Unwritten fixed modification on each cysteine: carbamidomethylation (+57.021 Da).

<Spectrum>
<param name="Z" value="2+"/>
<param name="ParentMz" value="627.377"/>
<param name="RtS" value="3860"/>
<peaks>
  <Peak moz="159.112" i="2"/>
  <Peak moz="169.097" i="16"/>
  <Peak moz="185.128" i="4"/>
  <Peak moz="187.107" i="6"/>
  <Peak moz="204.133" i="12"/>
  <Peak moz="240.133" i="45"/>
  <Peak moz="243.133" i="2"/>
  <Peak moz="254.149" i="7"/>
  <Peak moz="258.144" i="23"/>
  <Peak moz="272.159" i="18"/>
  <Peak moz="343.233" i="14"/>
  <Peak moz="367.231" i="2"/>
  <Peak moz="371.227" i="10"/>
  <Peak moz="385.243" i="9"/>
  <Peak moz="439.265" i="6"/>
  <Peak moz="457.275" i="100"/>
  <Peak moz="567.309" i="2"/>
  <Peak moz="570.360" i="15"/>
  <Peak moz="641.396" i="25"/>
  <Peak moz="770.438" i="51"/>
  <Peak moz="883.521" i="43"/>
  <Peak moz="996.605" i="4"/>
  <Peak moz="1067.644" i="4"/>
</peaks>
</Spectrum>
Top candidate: VSALLEALPGVGK [0.99]
Calculated monoisotopic mass: 1252.7391 Da | Bond coverage: 8 of 12 | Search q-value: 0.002 | Neutral mass: 1252.739 Da | Order taken from the database: V1-S2, P9-V11, G12-K13
Matched peaks:
159.112 → a2
169.097 → b2-H2O
185.128 → internal-AL
187.107 → b2
204.133 → y2
240.133 → b3-H2O
243.133 → internal-LE
254.149 → internal-PGV
258.144 → b3
272.159 → internal-SAL
343.233 → a4
367.231 → internal-LPGV
371.227 → b4
385.243 → internal-SALL
457.275 → y5
570.360 → y6
641.396 → y7
770.438 → y8
883.521 → y9
996.605 → y10
1067.644 → y11

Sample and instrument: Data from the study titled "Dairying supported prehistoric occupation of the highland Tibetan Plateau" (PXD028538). Experimental condition: extract: SP3 protein extraction, tryptic peptides. The proteins were cleaved with trypsin. Spectrometer: Q Exactive.